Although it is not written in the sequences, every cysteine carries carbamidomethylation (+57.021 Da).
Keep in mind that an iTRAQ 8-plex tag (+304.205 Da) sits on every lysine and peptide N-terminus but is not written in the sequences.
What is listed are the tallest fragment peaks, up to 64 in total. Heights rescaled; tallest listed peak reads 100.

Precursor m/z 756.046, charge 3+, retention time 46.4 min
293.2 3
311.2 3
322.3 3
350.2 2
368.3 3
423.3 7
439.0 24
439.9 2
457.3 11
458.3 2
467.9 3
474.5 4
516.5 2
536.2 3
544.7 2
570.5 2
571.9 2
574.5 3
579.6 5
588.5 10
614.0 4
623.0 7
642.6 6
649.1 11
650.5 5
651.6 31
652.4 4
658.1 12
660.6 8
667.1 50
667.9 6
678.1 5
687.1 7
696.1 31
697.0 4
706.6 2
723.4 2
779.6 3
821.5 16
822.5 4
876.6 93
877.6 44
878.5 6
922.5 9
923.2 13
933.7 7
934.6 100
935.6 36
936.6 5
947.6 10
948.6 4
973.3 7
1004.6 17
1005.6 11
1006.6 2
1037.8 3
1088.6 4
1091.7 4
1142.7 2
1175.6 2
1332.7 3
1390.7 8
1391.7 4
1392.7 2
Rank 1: SQDADLPGSSGAPENLTFR, confident
Explained intensity: 80% | Backbone bonds with an ion: 12 of 18 | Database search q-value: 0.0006
Identified fragments:
| m/z | ion |
|---|---|
| 322.3 | y2 |
| 423.3 | y3 |
| 650.5 | y5 |
| 779.6 | y6 |
| 876.6 | y7 |
| 439.0 | y7++ |
| 947.6 | y8 |
| 1004.6 | y9 |
| 1091.7 | y10 |
| 1332.7 | y13 |
| 667.1 | y13++ |
| 723.4 | y14++ |
| 706.6 | b4 |
| 821.5 | b5 |
| 934.6 | b6 |
| 1088.6 | b8 |
| 1175.6 | b9 |
| 588.5 | b9++ |
| 660.6 | b11++ |
| 1390.7 | b12 |
| 696.1 | b12++ |
| 922.5 | b16++ |
| 973.3 | b17++ |
| 658.1 | y13-H2O++ |
| 623.0 | b10-H2O++ |
| 651.6 | b11-H2O++ |
| 822.5 | b5 isotope |
| 877.6 | y7 isotope |
| 935.6 | b6 isotope |
| 948.6 | y8 isotope |
| 1005.6 | y9 isotope |
| 1391.7 | b12 isotope |

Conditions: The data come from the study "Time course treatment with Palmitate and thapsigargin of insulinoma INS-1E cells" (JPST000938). The sample was sourced from Rattus rattus. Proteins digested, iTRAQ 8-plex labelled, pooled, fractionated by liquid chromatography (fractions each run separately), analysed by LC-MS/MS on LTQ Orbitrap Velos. Recorded for this sample: material: INS-1E insulinoma cells; strain: INS-1E. Cleavage enzyme: trypsin. Peptides were fragmented with CID and the spectra were recorded on LTQ Orbitrap Velos. MS2 resolution: low (0.5 m/z tolerance).